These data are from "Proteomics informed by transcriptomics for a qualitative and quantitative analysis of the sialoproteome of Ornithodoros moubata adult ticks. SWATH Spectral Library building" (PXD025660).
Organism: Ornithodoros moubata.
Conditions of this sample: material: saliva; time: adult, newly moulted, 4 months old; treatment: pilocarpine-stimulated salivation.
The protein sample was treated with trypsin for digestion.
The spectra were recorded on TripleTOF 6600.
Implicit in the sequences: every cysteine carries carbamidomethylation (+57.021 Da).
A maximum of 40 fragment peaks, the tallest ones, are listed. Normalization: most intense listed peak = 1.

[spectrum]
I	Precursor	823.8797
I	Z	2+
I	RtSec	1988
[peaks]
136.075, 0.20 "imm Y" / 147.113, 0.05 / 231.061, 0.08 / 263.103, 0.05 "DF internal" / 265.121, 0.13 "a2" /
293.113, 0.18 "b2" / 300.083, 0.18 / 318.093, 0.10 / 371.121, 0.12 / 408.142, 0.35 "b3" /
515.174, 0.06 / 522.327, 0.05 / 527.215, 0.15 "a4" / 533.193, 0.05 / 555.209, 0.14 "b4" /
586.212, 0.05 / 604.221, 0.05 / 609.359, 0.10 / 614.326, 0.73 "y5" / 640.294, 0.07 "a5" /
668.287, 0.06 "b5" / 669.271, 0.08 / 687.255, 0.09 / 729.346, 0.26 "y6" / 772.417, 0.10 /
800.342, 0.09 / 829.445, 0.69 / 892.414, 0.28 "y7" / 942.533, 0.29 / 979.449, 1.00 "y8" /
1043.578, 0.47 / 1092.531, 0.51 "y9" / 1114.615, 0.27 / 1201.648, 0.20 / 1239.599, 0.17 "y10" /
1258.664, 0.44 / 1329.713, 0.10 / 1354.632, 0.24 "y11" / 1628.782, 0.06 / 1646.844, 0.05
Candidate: YEDFLSYDPNEVR, probability 90%
Mods: none
Monoisotopic mass: 1645.7260 Da
Error: +11.4 ppm
Cleavages seen: 7 of 12
From protein: Troponin T (A0A1Z5L707)
Protein positions: 79-91
Organism: Ornithodoros moubata
Observed mass: 1645.745 Da
Order not fixed by the main ion series: Y1-E2, P9-R13